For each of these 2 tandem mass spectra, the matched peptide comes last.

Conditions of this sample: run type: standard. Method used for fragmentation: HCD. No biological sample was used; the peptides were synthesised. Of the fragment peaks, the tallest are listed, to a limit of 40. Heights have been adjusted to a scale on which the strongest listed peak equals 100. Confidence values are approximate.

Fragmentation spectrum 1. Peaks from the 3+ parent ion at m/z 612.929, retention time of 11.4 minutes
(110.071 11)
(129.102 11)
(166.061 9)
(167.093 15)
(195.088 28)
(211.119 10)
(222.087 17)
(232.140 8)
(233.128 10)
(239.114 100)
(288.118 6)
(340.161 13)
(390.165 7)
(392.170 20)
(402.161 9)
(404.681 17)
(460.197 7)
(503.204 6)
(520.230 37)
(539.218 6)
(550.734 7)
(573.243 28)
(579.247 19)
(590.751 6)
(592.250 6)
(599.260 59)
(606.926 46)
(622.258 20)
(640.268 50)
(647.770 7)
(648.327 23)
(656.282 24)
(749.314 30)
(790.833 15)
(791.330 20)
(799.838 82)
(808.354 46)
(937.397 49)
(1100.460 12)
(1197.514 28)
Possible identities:
#1 THTGENPYEC(cam)KQC(cam)GR | 0.99
Modified residues: carbamidomethylation on C10 and carbamidomethylation on C13; Bond coverage: 12 of 14; Order taken from the database: G4-E5, G14-R15
What each peak is:
mz,ion
232.140,y2 +GR
392.170,y3 +C(cam)
520.230,y4 +Q
648.327,y5 +K
808.354,y6 +C(cam)
404.681,y6++
937.397,y7 +E
1100.460,y8 +Y
550.734,y8++
1197.514,y9 +P
599.260,y9++
656.282,y10++ +N
749.314,y12++ +GE
799.838,y13++ +T
579.247,y14+++ +H
239.114,b2 +TH
340.161,b3 +T
640.268,b6 +GEN
503.204,y4-NH3
791.330,y6-NH3
460.197,y7-H2O++
590.751,y9-NH3++
647.770,y10-NH3++
790.833,y13-H2O++
622.258,b6-H2O
211.119,a2
606.926,precursor-H2O+++
288.118,internal TGE
390.165,internal PYE
402.161,internal TGEN
110.071,immonium H

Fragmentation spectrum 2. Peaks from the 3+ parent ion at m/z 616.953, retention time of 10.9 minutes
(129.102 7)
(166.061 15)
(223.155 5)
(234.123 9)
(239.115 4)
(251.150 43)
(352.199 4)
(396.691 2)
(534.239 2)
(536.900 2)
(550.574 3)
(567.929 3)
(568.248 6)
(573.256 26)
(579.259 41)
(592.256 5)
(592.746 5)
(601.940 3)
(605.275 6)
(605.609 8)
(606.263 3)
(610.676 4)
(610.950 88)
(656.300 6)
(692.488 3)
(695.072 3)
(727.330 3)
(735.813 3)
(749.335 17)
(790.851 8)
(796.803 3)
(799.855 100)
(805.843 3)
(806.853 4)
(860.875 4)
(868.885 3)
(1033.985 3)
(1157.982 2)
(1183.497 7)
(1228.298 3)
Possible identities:
#1 IHTGEKPYEC(cam)NRC(cam)GK | 0.90
Modified residues: carbamidomethylation on C10 and carbamidomethylation on C13; Bond coverage: 5 of 14; Order taken from the database: G4-E5, P7-K15
What each peak is:
mz,ion
1183.497,y9
592.256,y9++
656.300,y10++ +K
749.335,y12++ +GE
799.855,y13++ +T
579.259,y14+++ +H
251.150,b2 +IH
352.199,b3 +T
129.102,y1-H2O
790.851,y13-H2O++
223.155,a2
610.950,precursor-H2O+++
239.115,internal HT